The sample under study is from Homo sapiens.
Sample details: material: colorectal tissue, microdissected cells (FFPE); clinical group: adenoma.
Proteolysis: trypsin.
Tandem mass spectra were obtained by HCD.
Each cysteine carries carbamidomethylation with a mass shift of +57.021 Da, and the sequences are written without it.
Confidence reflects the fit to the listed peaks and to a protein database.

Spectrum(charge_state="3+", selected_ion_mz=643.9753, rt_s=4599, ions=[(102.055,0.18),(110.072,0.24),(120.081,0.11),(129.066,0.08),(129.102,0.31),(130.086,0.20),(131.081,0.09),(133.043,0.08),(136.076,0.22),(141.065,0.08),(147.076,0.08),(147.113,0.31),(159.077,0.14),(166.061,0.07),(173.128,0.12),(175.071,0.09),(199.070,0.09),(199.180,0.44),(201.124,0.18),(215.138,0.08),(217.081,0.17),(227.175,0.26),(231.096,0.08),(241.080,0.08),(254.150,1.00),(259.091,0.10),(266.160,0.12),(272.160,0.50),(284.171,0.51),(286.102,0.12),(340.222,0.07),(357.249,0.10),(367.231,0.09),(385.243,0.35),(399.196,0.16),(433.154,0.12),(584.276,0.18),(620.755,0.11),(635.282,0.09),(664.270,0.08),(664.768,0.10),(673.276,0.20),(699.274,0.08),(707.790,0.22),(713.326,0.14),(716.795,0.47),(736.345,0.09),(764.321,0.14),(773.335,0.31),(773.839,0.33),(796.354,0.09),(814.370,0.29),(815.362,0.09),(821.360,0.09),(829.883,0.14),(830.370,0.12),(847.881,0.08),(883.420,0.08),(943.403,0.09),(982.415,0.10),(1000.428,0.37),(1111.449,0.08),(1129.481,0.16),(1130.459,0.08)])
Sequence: GTILISSEEGETEANN(+0.98)HK
Match probability: 0.95
PTMs: deamidation on N16; Elemental formula: C79H128N22O34; Mass error: +4.0 ppm; Matched intensity: 87%; Neutral mass: 1928.904 Da; Order not fixed by the main ion series: G1-T2, S7-E8, A14-N15
Assigned peaks:
102.06 immonium E
110.07 immonium H
129.10 y1-H2O
130.09 y1-NH3
131.08 a2
141.07 b2-H2O
147.08 int SS-CO
147.11 y1
159.08 b2
173.13 int IS-CO
175.07 int SS
199.07 int SE-H2O
199.18 int IL-CO
201.12 int IS
215.14 int TI
217.08 int SE
227.18 int IL
231.10 int ET
241.08 int EE-H2O
254.15 b3-H2O
259.09 int EE
266.16 y2-H2O
272.16 b3
284.17 y2
357.25 a4
367.23 b4-H2O
385.24 b4
399.20 y3
433.15 int SSEE
584.28 y5
620.76 y11-H2O²⁺
664.27 y12-H2O²⁺
664.77 y12-NH3²⁺
673.28 y12²⁺
707.79 y13-H2O²⁺
713.33 y6
716.80 y13²⁺
764.32 y14-H2O²⁺
773.34 y14²⁺
773.84 y14²⁺ iso1
796.35 y7-H2O
814.37 y7
821.36 y15-NH3²⁺
829.88 y15²⁺
943.40 y8
982.42 y9-H2O
1000.43 y9
1111.45 y10-H2O
1129.48 y10